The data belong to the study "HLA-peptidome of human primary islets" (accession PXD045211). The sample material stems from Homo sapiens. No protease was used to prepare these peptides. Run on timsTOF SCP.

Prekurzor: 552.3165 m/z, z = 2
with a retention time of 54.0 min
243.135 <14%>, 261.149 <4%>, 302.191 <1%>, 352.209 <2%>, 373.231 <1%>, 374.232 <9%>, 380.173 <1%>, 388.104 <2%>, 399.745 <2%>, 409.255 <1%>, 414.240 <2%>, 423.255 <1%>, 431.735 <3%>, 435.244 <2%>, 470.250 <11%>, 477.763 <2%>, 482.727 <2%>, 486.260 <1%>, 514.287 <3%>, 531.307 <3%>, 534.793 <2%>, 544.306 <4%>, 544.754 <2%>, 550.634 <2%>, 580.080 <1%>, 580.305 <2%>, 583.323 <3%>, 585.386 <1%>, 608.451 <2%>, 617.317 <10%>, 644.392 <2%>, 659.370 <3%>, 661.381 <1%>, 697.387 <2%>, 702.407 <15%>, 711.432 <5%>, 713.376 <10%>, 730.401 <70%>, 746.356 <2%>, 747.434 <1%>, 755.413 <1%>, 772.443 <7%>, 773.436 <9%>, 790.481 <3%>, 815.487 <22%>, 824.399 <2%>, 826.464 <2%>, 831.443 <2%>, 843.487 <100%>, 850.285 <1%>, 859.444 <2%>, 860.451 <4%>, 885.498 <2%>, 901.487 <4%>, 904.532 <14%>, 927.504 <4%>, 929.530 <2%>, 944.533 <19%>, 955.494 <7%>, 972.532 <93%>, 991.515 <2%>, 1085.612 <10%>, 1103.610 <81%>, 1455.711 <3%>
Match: AQNRFLLEL [confident]
Mods: none
Calculated monoisotopic mass: 1102.6135 Da
Error: +4.5 ppm
Intensity explained: 67%
Bond coverage: 7 of 8
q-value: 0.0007
Species: Homo sapiens
Measured neutral mass: 1102.618 Da
Order not shown by the fragments: A1-Q2
Peak annotations:
m/z 843.487: b7
m/z 972.532: b8
m/z 730.401: b6
m/z 815.487: a7
m/z 944.533: a8
m/z 702.407: a6
m/z 243.135: y2-18
m/z 904.532: y7
m/z 470.250: b4
m/z 617.317: b5
m/z 713.376: b6-17
m/z 374.232: y3
m/z 955.494: b8-17
m/z 261.149: y2
m/z 790.481: y6
m/z 531.307: int. NRFL
m/z 826.464: b7-17
m/z 477.763: b8-18^2+